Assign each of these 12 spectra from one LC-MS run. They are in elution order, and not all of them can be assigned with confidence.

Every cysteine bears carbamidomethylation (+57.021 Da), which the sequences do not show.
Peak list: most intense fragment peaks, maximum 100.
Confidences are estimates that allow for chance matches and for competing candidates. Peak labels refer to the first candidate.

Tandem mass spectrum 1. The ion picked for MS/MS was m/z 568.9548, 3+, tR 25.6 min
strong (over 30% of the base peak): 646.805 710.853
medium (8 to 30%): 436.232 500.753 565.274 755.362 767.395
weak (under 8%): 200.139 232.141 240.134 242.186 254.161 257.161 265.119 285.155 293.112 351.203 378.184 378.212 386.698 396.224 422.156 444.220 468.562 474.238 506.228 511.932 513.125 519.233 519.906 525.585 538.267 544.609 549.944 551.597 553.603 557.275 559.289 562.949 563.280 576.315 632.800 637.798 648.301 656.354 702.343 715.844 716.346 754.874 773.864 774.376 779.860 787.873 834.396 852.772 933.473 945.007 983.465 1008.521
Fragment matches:
y4 519.233
y6++ +PR 386.698
y7++ +V 436.232
y8++ +E 500.753
y9++ +E 565.274
y10++ +Y 646.805
y11++ +K 710.853
y11+++ 474.238
y12++ +L 767.395
y12+++ 511.932
y13+++ +N 549.944
b3 +GNL 285.155
b5 +KY 576.315
b7 +EE 834.396
b8 +V 933.473
y6-NH3 755.362
y6-NH3++ 378.184
y8-NH3 983.465
y10-H2O++ 637.798
y11-NH3++ 702.343
b4-NH3 396.224
b5-NH3 559.289
a3 257.161
p-H2O+++ 562.949
p-NH3+++ 563.280
internal LK 242.186
internal PR 254.161
internal YE-CO 265.119
internal YE 293.112
internal YEE 422.156
Suggested sequence: GNLKYEEVPRPSCR
Conf.: near certain
Bonds covered: 9 of 13
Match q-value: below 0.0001
Protein match: Fatty acid synthase subunit alpha (CTHT_0037740, G0S866)

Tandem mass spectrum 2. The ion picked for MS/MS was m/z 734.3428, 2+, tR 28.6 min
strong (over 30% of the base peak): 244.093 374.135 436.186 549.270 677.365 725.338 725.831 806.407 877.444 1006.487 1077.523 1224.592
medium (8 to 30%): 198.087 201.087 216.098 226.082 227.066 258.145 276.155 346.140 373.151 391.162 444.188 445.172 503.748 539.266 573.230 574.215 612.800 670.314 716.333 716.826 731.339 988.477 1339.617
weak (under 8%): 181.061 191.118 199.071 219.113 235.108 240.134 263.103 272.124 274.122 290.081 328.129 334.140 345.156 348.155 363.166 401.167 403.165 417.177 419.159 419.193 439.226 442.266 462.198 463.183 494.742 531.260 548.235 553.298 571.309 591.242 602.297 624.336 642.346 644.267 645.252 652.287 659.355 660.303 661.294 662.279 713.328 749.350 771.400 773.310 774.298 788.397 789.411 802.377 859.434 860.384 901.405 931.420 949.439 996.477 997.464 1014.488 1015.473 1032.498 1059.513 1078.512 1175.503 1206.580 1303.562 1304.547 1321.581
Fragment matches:
y2 +EK 276.155
y3 +C 436.186
y4 +L 549.270
y5 +K 677.365
y6 +E 806.407
y7 +A 877.444
y7++ 439.226
y8 +E 1006.487
y8++ 503.748
y9 +A 1077.523
y9++ 539.266
y10 +F 1224.592
y10++ 612.800
y11 +D 1339.617
y11++ 670.314
b2 +QD 244.093
b3 +F 391.162
b4 +A 462.198
b5 +E 591.242
b6 +A 662.279
b9 +EKL 1032.498
b11 +CE 1321.581
b11++ 661.294
y2-H2O 258.145
y3-NH3 419.159
y4-H2O 531.260
y5-H2O 659.355
y6-H2O 788.397
y7-H2O 859.434
y8-H2O 988.477
y8-H2O++ 494.742
y9-H2O 1059.513
y10-H2O 1206.580
b2-H2O 226.082
b2-NH3 227.066
b3-H2O 373.151
b3-NH3 374.135
b4-H2O 444.188
b4-NH3 445.172
b5-H2O 573.230
b5-NH3 574.215
b6-H2O 644.267
b6-NH3 645.252
b7-H2O 773.310
b7-NH3 774.298
b8-H2O 901.405
b9-H2O 1014.488
b9-NH3 1015.473
b10-NH3 1175.503
b11-H2O 1303.562
b11-NH3 1304.547
b11-H2O++ 652.287
a2 216.098
a3 363.166
p-H2O++ 725.338
p-NH3++ 725.831
internal FA-CO 191.118
internal AE 201.087
internal FA 219.113
internal DF-CO 235.108
internal DF 263.103
internal AEA 272.124
internal LC 274.122
internal CE 290.081
internal DFA 334.140
internal FAE 348.155
internal AEAE 401.167
internal LCE 403.165
internal FAEA 419.193
internal AEKL 442.266
internal DFAE 463.183
Suggested sequence: QDFAEAEKLCEK
Conf.: near certain
Bonds covered: 11 of 11
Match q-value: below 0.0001
Protein match: Mitochondrial import receptor subunit-like protein (CTHT_0062880, G0SE88)

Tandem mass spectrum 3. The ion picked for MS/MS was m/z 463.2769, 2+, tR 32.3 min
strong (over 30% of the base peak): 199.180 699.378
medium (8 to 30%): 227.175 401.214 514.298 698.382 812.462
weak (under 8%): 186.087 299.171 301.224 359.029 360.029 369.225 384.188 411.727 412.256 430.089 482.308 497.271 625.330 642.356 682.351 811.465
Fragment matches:
y3 +PER 401.214
y4 +L 514.298
y5 +Q 642.356
y6 +G 699.378
y7 +L 812.462
b2 +LL 227.175
b4 +GQ 412.256
y3-NH3 384.188
y4-NH3 497.271
y5-NH3 625.330
y6-NH3 682.351
a2 199.180
internal GQ 186.087
internal LGQ 299.171
Suggested sequence: LLGQLPER
Conf.: near certain
Bonds covered: 5 of 7
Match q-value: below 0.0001
Protein match: t-SNARE coiled-coil homology domain-containing protein (CTHT_0060980, G0SF67)
Further peaks fit a co-eluting peptide: ILSEIPPR, charge 2, m/z 462.78; its peaks: y3 369.225, y4 482.308, y6 698.382, y7 811.465

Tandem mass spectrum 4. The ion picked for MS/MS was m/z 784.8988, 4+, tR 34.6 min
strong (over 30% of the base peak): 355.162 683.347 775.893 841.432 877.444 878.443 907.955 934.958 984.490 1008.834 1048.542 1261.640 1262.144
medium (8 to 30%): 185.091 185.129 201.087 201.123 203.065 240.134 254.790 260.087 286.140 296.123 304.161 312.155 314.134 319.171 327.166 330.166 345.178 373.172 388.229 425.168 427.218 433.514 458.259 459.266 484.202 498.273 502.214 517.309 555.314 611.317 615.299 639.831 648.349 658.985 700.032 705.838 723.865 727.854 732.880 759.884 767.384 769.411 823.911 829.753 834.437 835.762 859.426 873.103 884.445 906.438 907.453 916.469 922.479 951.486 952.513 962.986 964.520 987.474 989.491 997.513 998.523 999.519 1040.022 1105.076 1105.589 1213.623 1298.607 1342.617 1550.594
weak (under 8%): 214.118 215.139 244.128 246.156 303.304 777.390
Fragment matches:
y2 +ER 304.161
y8++ 498.273
y10++ +PE 611.317
y11++ +G 639.831
y12++ +S 683.347
y13++ +V 732.880
y16++ +STT 877.444
y17++ +D 934.958
y18++ +V 984.490
y19++ +K 1048.542
y20++ +L 1105.076
y23++ +PSE 1261.640
y23+++ 841.432
y24+++ +E 884.445
y27+++ +DSL 989.491
b3 +LGD 286.140
b4 +S 373.172
b6 +LE 615.299
y19-NH3++ 1040.022
b4-H2O 355.162
b15-H2O++ 777.390
a4 345.178
internal PS 185.091
internal SL 201.123
internal DS 203.065
internal VSG 244.128
internal GDS 260.087
internal EPS-H2O 296.123
internal SLE-H2O 312.155
internal EPS 314.134
internal SLE 330.166
internal SLEP 427.218
internal SELK 458.259
internal PSELK 555.314
y23++ iso1 1262.144
Suggested sequence: LGDSLEPSELKVDSTTVSGPEVHAVREER
Conf.: near certain
Bonds covered: 16 of 28
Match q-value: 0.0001
Protein match: Protein PBN1 (CTHT_0022750, G0S4G7)

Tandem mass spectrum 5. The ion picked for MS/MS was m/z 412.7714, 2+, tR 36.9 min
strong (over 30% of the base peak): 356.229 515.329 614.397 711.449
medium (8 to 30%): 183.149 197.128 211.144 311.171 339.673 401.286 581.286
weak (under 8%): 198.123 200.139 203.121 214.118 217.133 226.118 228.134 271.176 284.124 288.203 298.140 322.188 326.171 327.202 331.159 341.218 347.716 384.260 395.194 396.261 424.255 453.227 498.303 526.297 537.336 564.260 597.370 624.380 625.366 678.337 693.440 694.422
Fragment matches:
y2 +LR 288.203
y3 +L 401.286
y4 +N 515.329
y5 +V 614.397
y6 +P 711.449
y6++ 356.229
b2 +IP 211.144
b4 +VN 424.255
b5 +L 537.336
y2-NH3 271.176
y3-NH3 384.260
y4-NH3 498.303
y5-NH3 597.370
y6-NH3 694.422
y6-NH3++ 347.716
a2 183.149
a4 396.261
internal PV 197.128
internal NL-CO 200.139
internal VN 214.118
internal NL 228.134
internal PVN 311.171
internal VNL 327.202
internal NLL 341.218
Suggested sequence: IPVNLLR
Conf.: near certain
Bonds covered: 5 of 6
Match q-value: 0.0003
Protein match: Dynein heavy chain, cytoplasmic (CTHT_0038920, G0S3U5)

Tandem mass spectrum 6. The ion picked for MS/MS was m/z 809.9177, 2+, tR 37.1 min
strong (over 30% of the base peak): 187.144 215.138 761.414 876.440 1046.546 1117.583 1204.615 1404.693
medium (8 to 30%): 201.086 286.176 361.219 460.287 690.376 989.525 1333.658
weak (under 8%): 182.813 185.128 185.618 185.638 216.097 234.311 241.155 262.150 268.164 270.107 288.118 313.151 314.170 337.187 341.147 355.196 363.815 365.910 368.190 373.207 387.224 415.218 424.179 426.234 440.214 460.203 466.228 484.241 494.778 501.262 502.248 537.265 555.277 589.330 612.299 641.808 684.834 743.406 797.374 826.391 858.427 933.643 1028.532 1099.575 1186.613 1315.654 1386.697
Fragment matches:
y2 +SR 262.150
y3 +V 361.219
y4 +V 460.287
y5 +E 589.330
y6 +T 690.376
y7 +A 761.414
y8 +D 876.440
y9 +L 989.525
y10 +G 1046.546
y11 +A 1117.583
y12 +S 1204.615
y13 +E 1333.658
y14 +A 1404.693
b2 +TL 215.138
b3 +A 286.176
b4 +E 415.218
b5 +S 502.248
b9 858.427
y10-H2O 1028.532
y11-H2O 1099.575
y12-H2O 1186.613
y13-H2O 1315.654
b3-H2O 268.164
b5-H2O 484.241
b6-H2O 555.277
b7-H2O 612.299
a2 187.144
a4 387.224
internal LA 185.128
internal AE 201.086
internal SAG 216.097
internal AES-H2O 270.107
internal AES 288.118
internal LAE 314.170
Suggested sequence: TLAESAGLDATEVVSR
Conf.: near certain
Bonds covered: 13 of 15
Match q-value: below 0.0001
Protein match: T-complex protein 1 subunit theta-like protein (CTHT_0026160, G0S6B5)

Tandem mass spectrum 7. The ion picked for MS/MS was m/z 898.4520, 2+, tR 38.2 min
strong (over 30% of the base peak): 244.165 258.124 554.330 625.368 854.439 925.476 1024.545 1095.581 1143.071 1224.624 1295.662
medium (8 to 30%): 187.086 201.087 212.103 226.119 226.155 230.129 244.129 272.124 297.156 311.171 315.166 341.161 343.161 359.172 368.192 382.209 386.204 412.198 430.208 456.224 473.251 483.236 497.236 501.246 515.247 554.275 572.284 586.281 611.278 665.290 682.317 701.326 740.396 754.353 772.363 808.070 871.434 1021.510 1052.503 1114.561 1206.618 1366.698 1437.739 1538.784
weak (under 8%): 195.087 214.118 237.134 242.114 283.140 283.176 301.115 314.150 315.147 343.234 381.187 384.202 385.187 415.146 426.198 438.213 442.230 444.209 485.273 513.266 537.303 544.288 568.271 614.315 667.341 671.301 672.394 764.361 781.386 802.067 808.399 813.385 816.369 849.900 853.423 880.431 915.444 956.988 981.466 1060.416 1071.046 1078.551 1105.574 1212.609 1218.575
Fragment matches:
y2 +PK 244.165
y3 +V 343.234
y5 +PN 554.330
y6 +A 625.368
y7 +D 740.396
y8 +N 854.439
y9 +A 925.476
y10 +V 1024.545
y11 +A 1095.581
y12 +E 1224.624
y13 +A 1295.662
y14 +A 1366.698
y15 +A 1437.739
y16 +T 1538.784
b2 +AW 258.124
b3 +T 359.172
b4 +A 430.208
b5 +A 501.246
b6 +A 572.284
b7 +E 701.326
b8 +A 772.363
b9 +V 871.434
y2-H2O 226.155
y5-NH3 537.303
y11-NH3 1078.551
y12-H2O 1206.618
b3-H2O 341.161
b4-H2O 412.198
b5-H2O 483.236
b6-H2O 554.275
b8-H2O 754.353
b9-H2O 853.423
a2 230.129
a5 473.251
a6 544.288
internal AE 201.087
internal PN 212.103
internal NV 214.118
internal TAA-H2O 226.119
internal TAA 244.129
internal AAE 272.124
internal APN 283.140
internal AND 301.115
internal PNV 311.171
internal TAAA 315.166
internal AAAE 343.161
internal APNV 382.209
Suggested sequence: AWTAAAEAVANDAPNVPK
Conf.: near certain
Bonds covered: 14 of 17
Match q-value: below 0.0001
Protein match: J domain-containing protein (CTHT_0047810, G0SAU4)

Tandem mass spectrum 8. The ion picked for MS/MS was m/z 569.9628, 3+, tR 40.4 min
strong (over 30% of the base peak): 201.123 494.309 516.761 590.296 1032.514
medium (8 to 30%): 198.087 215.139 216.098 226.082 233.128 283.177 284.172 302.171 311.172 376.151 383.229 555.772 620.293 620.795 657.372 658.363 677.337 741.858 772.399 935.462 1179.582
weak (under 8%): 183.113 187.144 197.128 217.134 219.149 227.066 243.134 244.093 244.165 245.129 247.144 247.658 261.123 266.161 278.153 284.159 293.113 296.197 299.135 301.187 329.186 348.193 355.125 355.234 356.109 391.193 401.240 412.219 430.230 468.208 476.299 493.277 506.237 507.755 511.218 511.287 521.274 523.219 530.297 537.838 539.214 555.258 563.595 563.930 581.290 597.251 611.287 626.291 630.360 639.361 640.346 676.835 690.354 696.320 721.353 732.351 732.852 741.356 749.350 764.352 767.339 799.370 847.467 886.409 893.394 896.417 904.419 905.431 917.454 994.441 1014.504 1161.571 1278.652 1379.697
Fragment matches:
y2 +HK 284.172
y4 +PI 494.309
y4++ 247.658
y5 +Y 657.372
y6 +D 772.399
y7 +Y 935.462
y8 +P 1032.514
y8++ 516.761
y9 +F 1179.582
y9++ 590.296
y10 +V 1278.652
y11 +T 1379.697
y11++ 690.354
b3 +GAS 216.098
b5 +IT 430.230
y2-H2O 266.161
y4-H2O 476.299
y5-NH3 640.346
y7-H2O 917.454
y8-H2O 1014.504
y8-H2O++ 507.755
y9-H2O 1161.571
y9-H2O++ 581.290
b3-H2O 198.087
b4-H2O 311.172
b5-H2O 412.219
b6-H2O 511.287
internal SI-H2O 183.113
internal IT-CO 187.144
internal IT-H2O 197.128
internal SI 201.123
internal IT 215.139
internal FP-CO 217.134
internal VF-CO 219.149
internal PY-CO 233.128
internal FP 245.129
internal VF 247.144
internal PY 261.123
internal SIT-H2O 284.159
internal SIT 302.171
internal TVF 348.193
internal PYD 376.151
internal SITV 401.240
internal FPYD 523.219
internal PYDY 539.214
internal PYDYPI 749.350
Suggested sequence: GASITVFPYDYPIHK
Conf.: near certain
Bonds covered: 10 of 14
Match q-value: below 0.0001
Protein match: Carbamoyl phosphate synthase arginine-specific small chain (CTHT_0034460, G0S6C8)

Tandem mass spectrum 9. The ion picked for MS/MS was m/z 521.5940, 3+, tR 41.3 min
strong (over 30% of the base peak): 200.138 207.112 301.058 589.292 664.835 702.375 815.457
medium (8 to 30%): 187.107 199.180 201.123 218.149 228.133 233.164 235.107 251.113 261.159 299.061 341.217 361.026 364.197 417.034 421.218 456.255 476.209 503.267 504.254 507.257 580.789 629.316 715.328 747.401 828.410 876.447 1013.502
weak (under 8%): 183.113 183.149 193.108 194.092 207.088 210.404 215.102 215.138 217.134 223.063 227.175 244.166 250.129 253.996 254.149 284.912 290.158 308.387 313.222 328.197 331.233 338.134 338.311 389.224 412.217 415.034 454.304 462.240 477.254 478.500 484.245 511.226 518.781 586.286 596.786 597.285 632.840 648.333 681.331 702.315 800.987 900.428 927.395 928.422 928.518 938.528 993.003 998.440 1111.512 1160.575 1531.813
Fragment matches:
y2 +AK 218.149
y3 +L 331.233
y6 +AMD 648.333
y7 +V 747.401
y8 +E 876.447
y9 +H 1013.502
y9++ 507.257
y10 +F 1160.575
y10++ 580.789
y11++ +P 629.316
y12++ +A 664.835
b2 +SF 235.107
y2-H2O 200.138
y2-NH3 201.123
y3-H2O 313.222
a2 207.112
internal PFHE 511.226
internal PFHEVA 681.331
Suggested sequence: SFAPFHEVAMDLAK
Conf.: near certain
Bonds covered: 9 of 13
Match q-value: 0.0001
Protein match: UDP-glucose-glycoprotein glucosyltransferase-like protein (CTHT_0048990, G0SB58)

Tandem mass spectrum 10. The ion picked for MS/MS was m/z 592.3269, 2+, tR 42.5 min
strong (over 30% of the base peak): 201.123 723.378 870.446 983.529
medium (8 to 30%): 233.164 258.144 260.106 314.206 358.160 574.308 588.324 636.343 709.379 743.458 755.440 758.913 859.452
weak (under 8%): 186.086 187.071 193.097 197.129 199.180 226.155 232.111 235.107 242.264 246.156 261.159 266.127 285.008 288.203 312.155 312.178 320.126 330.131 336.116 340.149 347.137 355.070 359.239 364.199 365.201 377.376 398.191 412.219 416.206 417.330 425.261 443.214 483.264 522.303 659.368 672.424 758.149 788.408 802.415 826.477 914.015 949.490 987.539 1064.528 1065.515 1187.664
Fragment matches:
y2 +AR 246.156
y3 +L 359.239
y4 +Y 522.303
y5 +N 636.343
y6 +S 723.378
y7 +F 870.446
y8 +I 983.529
b2 +SI 201.123
b3 +I 314.206
y8-H2O++ 483.264
internal IF-CO 233.164
internal FS 235.107
internal IF 261.159
Suggested sequence: SIIFSNYLAR
Conf.: near certain
Bonds covered: 7 of 9
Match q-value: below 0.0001
Protein match: GTP-binding protein (CTHT_0069150, G0SH91)

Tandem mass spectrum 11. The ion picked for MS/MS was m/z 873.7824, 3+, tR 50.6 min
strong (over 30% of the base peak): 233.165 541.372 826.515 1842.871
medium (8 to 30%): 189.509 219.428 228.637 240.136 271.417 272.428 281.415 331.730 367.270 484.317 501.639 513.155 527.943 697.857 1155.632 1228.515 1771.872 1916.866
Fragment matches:
y5 541.372
y7 +WV 826.515
y15 1771.872
a2 233.165
Suggested sequence: FLSTGDVKPEDDTTTWWVPLALK
Conf.: toss-up

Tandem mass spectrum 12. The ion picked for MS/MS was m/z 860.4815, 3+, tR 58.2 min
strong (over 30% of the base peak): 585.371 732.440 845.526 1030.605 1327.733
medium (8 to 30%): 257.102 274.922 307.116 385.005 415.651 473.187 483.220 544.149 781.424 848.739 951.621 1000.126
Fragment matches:
y5 585.371
y6 +F 732.440
y7 +I 845.526
y9 +NA 1030.605
y12 +PAE 1327.733
internal PAENA 483.220
Suggested sequence: GVLPLSPCLLTTPAENAIFPISLR
Conf.: toss-up

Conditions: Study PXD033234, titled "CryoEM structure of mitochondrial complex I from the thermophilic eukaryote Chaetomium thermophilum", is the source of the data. This sample is of Thermochaetoides thermophila origin. Experimental condition: material: purified mitochondrial complex I. The digestion used trypsin. Instrument used: Orbitrap Fusion Lumos. Fragmentation used: HCD.